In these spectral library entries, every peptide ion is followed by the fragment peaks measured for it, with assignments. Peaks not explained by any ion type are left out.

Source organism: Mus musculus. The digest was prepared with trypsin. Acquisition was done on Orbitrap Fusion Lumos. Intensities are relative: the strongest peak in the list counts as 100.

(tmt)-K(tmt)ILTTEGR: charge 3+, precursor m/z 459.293
> 230.170 100 (cleaved tag)
> 232.140 80 (y2)
> 587.427 47 (b1)
> 700.511 44 (b2)
> 559.432 44 (a1)
> 813.596 42 (b3)
> 672.517 38 (a2)
> 175.119 31 (y1)
> 676.362 25 (y6)
> 563.278 25 (y5)
> 914.643 24 (b4)
> 785.601 24 (a3)
> 158.092 24 (y1-NH3)
> 789.446 21 (y7)
> 1015.692 17 (b5)
> 886.648 15 (a4)
> 997.681 14 (b5-H2O)
> 1144.733 14 (b6)
> 215.113 13 (y2-NH3)
> 987.695 11 (a5)
> 462.230 11 (y4)
> 1116.738 9 (a6)
> 448.820 9 (b4-H2O^2)
> 112.087 9 (imm. R-NH3)
Estimated confidence: secure, 99%

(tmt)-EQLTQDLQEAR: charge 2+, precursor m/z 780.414
> 944.486 100 (b6)
> 616.339 95 (y5)
> 230.169 72 (cleaved tag)
> 246.155 50 (y2)
> 487.270 45 (b2)
> 175.118 43 (y1)
> 359.212 38 (b1)
> 600.353 34 (b3)
> 960.471 28 (y8)
> 1201.611 23 (y10)
> 701.401 21 (b4)
> 331.217 18 (a1)
> 1057.570 17 (b7)
> 572.359 15 (a3)
> 1073.553 14 (y9)
> 345.139 14 (int(TQD))
> 1314.670 13 (b9)
> 829.460 12 (b5)
> 229.129 12 (y2-NH3)
> 459.275 12 (a2)
> 158.092 11 (y1-NH3)
> 1185.629 9 (b8)
> 375.198 9 (y3)
> 811.451 9 (b5-H2O)
> 801.465 9 (a5)
> 731.368 7 (y6)
> 244.092 7 (int(QD))
Estimated confidence: secure, 99%

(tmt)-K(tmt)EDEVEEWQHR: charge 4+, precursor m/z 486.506
> 960.539 100 (b4)
> 831.497 87 (b3)
> 1188.651 35 (b6)
> 932.545 32 (a4)
> 159.091 31 (imm. W)
> 1059.608 28 (b5)
> 175.118 26 (y1)
> 440.236 23 (y3)
> 1031.613 22 (a5)
> 1317.692 21 (b7)
> 626.315 20 (y4)
> 230.170 19 (cleaved tag)
> 312.177 18 (y2)
> 755.358 13 (y5)
> 1160.655 11 (a6)
> 423.209 11 (y3-NH3)
> 102.055 9 (imm. E)
> 1289.700 7 (a7)
> 358.738 6 (b2^2)
> 110.071 6 (imm. H)
> 305.148 6 (y4-NH3^2)
> 295.151 6 (y2-NH3)
> 884.401 4 (y6)
Estimated confidence: secure, 99%